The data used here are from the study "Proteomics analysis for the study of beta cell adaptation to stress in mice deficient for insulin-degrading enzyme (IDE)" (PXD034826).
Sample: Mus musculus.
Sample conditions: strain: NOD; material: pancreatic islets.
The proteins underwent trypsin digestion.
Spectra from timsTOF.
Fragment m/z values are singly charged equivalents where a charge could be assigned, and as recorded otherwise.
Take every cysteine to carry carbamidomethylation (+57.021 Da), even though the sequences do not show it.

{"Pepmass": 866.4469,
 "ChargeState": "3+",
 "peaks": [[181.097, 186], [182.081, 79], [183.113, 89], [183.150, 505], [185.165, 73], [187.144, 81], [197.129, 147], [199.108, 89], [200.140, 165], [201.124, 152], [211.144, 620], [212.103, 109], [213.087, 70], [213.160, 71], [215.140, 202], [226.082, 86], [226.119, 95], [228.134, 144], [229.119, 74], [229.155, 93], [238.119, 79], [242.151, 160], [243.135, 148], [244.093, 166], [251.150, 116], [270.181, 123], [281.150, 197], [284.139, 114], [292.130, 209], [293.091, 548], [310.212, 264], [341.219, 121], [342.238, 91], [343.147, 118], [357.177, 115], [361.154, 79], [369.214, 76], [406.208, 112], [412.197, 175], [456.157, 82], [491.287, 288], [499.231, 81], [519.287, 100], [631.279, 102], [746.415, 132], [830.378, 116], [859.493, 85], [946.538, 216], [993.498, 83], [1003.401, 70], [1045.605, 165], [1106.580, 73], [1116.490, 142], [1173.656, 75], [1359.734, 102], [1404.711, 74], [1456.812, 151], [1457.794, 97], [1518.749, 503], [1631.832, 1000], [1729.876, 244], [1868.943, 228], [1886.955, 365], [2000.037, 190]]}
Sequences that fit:
* VGGQEATPNTWPWQVSLQVLSSGR | 90%
Elemental formula: C115H177N33O36
Precursor error: +6.0 ppm
Backbone bonds with an ion: 9 of 23
Protein's organism: Mus musculus
Measured neutral mass: 2596.319 Da
Peptide ends: one end was not made by the enzyme
Peak identities: 406.21 [y_4], 519.29 [y_5], 746.42 [y_7], 859.49 [y_8], 946.54 [y_9], 1045.61 [y_10], 1173.66 [y_11], 1359.73 [y_12], 1456.81 [y_13]